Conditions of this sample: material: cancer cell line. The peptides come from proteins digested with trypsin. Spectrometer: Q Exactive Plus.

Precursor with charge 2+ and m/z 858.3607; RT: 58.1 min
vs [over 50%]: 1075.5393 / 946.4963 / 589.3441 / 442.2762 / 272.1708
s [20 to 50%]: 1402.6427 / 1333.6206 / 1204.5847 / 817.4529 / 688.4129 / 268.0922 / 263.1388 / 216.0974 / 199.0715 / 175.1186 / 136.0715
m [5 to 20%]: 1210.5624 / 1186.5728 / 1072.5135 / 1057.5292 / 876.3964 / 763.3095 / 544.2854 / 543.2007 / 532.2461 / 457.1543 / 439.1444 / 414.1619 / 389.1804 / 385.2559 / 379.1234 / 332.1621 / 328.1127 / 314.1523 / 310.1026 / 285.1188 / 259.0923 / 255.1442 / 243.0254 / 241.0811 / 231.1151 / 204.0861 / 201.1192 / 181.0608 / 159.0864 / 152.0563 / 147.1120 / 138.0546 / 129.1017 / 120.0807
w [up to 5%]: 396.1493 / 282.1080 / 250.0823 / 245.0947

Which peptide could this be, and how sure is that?
SQS(ph)EEEEEVFGIPR
Certainty: confident
Competing matches: nothing close

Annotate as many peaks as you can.
175.12 is y(1), 272.17 is y(2), 385.26 is y(3), 442.28 is y(4), 589.34 is y(5), 688.41 is y(6), 817.45 is y(7), 946.50 is y(8), 1075.54 is y(9), 1204.58 is y(10), 1333.62 is y(11), 216.10 is b(2), 255.14 is y(2)-17, 1057.53 is y(9)-18, 1186.57 is y(10)-18, 1402.64 is y(12)-98, 199.07 is b(2)-17, 285.12 is b(3)-98, 414.16 is b(4)-98, 543.20 is b(5)-98, 241.08 is int EE-18, 259.09 is int EE, 120.08 is imm F